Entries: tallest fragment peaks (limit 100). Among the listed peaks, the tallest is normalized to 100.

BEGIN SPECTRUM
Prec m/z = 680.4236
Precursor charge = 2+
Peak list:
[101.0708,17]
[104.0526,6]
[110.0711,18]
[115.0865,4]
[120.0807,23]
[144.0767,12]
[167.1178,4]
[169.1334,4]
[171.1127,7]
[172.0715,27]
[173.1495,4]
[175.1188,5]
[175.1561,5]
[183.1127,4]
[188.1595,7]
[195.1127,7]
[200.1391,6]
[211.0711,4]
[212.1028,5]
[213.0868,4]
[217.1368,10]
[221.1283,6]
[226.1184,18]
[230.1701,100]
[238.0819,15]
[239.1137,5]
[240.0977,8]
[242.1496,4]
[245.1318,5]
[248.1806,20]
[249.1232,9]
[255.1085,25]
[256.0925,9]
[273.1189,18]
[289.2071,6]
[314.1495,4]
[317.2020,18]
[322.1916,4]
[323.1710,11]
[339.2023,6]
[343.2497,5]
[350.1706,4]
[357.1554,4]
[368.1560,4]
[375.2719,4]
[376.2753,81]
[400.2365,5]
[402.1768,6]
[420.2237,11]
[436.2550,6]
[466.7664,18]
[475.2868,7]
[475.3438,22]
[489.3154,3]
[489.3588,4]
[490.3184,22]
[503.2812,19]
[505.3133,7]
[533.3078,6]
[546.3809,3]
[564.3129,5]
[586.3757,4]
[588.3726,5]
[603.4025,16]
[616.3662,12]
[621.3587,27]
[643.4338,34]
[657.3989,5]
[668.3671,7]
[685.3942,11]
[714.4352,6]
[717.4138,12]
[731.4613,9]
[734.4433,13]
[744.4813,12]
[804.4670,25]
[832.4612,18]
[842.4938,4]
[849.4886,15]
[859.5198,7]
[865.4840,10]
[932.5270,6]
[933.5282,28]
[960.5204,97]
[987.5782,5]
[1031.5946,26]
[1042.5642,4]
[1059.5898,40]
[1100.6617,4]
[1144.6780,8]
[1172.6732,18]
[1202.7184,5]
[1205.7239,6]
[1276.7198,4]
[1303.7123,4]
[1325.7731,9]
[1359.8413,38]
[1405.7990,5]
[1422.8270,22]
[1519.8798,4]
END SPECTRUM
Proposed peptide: (tmt)-SWITPGLK(tmt) [near certain]
Modified residues: a TMT 6/10/11-plex tag on the N-terminus and a TMT 6/10/11-plex tag on K8 | Error: -0.1 ppm | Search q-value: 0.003 | From protein: Alpha-1B-glycoprotein (A1BG, P04217) | Taxon: Homo sapiens | Specificity: one end was not made by the enzyme
Fragment matches:
- 230.17: tag ion
- 289.21: a1
- 317.20: b1
- 376.28: y1
- 475.29: a2
- 489.36: y2
- 503.28: b2
- 546.38: y3
- 588.37: a3
- 616.37: b3
- 643.43: y4
- 717.41: b4
- 744.48: y5
- 1359.84: precursor

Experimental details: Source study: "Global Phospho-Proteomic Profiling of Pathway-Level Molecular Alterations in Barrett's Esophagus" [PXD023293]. The specimen is from Homo sapiens. Sample details: material: esophageal biopsy; multiplexed: Barrett's esophagus, paired adjacent normal and non-Barrett's control biopsies. Enzyme: trypsin. Instrument of acquisition: Q Exactive HF-X. Fragment m/z values are singly charged equivalents where a charge could be assigned, and as recorded otherwise.